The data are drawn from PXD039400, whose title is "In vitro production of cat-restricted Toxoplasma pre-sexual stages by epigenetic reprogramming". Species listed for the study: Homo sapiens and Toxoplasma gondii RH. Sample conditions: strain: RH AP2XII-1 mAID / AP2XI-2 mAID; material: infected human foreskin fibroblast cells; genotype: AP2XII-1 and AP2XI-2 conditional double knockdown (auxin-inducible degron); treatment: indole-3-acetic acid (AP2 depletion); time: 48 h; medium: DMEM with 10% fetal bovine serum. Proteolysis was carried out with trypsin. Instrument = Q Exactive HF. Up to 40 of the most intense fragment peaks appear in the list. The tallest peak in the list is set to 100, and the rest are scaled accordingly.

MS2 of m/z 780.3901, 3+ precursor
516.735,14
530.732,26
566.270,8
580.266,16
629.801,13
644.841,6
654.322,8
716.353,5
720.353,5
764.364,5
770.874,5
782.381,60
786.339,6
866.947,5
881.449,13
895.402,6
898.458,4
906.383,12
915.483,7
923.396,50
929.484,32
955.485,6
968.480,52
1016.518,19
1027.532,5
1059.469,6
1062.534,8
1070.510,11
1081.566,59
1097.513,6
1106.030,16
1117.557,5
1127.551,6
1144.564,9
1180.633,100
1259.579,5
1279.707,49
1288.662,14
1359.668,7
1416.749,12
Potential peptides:
  KANNDNEHHVVLSVQSYQTR, probability 99%
Mods: none
Chemical formula: C98H155N33O34
Theoretical neutral mass: 2338.1414 Da
Precursor error: +3.0 ppm
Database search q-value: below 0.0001
Precursor neutral mass: 2338.148 Da
Peak identities:
mz,ion
1180.633,y(10)
782.381,y(6)
1081.566,y(9)
968.480,y(8)
923.396,b(8)
1279.707,y(11)
530.732,b(9)^2
580.266,b(10)^2
1106.030,y(19)^2
629.801,b(11)^2
881.449,y(7)
1416.749,y(12)
1070.510,y(18)^2
654.322,y(5)
895.402,a(8)
786.339,b(7)
1097.513,y(19)-NH3^2
764.364,y(6)-H2O
770.874,b(14)-NH3^2